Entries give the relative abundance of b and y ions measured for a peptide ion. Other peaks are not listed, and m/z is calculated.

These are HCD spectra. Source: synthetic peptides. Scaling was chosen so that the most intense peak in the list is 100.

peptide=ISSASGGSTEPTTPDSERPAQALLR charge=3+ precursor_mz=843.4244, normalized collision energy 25
• 175.1190 — 1.85 (y1+)
• 201.1234 — 8.48 (b2+)
• 288.1554 — 4.58 (b3+)
• 359.1925 — 5.21 (b4+)
• 446.2245 — 3.56 (b5+)
• 462.7905 — 0.91 (y8++)
• 503.2460 — 2.51 (b6+)
• 560.2675 — 3.01 (b7+)
• 570.8278 — 6.53 (y10++)
• 647.2995 — 2.38 (b8+)
• 676.8677 — 18.40 (y12++)
• 727.3915 — 3.62 (y13++)
• 748.3472 — 2.72 (b9+)
• 777.9153 — 2.00 (y14++)
• 826.4418 — 100.00 (y15++)
• 877.3898 — 6.06 (b10+)
• 890.9630 — 21.41 (y16++)
• 941.4869 — 29.96 (y17++)
• 985.0029 — 19.30 (y18++)
• 1013.5136 — 26.25 (y19++)
• 1042.0244 — 46.44 (y20++)
• 1085.5404 — 44.24 (y21++)
• 1121.0590 — 9.04 (y22++)
• 1164.5750 — 9.19 (y23++)
• 1208.0909 — 5.23 (y24++)

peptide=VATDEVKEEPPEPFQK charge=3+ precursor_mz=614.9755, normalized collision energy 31
• 147.1128 — 35.55 (y1+)
• 171.1128 — 64.55 (b2+)
• 272.1605 — 8.94 (b3+)
• 275.1714 — 12.37 (y2+)
• 373.1976 — 15.72 (y6++)
• 387.1874 — 7.81 (b4+)
• 421.7240 — 90.28 (y7++)
• 519.2925 — 77.05 (y4+)
• 648.3351 — 11.96 (y5+)
• 664.3483 — 27.61 (y11++)
• 728.8696 — 9.94 (y12++)
• 745.3879 — 55.18 (y6+)
• 786.3831 — 24.11 (y13++)
• 836.9069 — 93.70 (y14++)
• 842.4407 — 100.00 (y7+)
• 872.4254 — 61.18 (y15++)
• 872.4360 — 61.18 (b8+)
• 971.4833 — 10.40 (y8+)
• 1100.5259 — 17.52 (y9+)
• 1228.6208 — 9.77 (y10+)

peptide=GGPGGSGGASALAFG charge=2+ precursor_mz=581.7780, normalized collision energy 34
• 212.1030 — 4.47 (b3+)
• 223.1077 — 100.00 (y2+)
• 269.1244 — 4.68 (b4+)
• 294.1448 — 5.79 (y3+)
• 326.1459 — 6.24 (b5+)
• 413.1779 — 9.17 (b6+)
• 470.1994 — 2.53 (b7+)
• 527.2208 — 2.50 (b8+)
• 598.2579 — 3.73 (b9+)
• 685.2900 — 5.97 (b10+)
• 756.3271 — 29.39 (b11+)
• 869.4112 — 14.05 (b12+)
• 894.4316 — 2.23 (y11+)
• 940.4483 — 13.78 (b13+)

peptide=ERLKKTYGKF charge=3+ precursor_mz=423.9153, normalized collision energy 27
• 166.0863 — 43.04 (y1+)
• 257.6367 — 0.73 (y4++)
• 286.1510 — 5.29 (b2+)
• 294.1812 — 7.65 (y2+)
• 308.1605 — 3.54 (y5++)
• 328.2161 — 67.33 (b5++)
• 351.2027 — 15.48 (y3+)
• 372.2080 — 10.96 (y6++)
• 378.7400 — 15.39 (b6++)
• 399.2350 — 3.41 (b3+)
• 460.2716 — 7.05 (b7++)
• 488.7823 — 11.52 (b8++)
• 492.7975 — 1.30 (y8++)
• 514.2660 — 21.81 (y4+)
• 527.3300 — 46.09 (b4+)
• 552.8298 — 100.00 (b9++)
• 615.3137 — 32.01 (y5+)
• 655.4250 — 14.00 (b5+)
• 743.4086 — 5.29 (y6+)
• 756.4727 — 1.59 (b6+)
• 919.5359 — 3.26 (b7+)
• 976.5574 — 4.38 (b8+)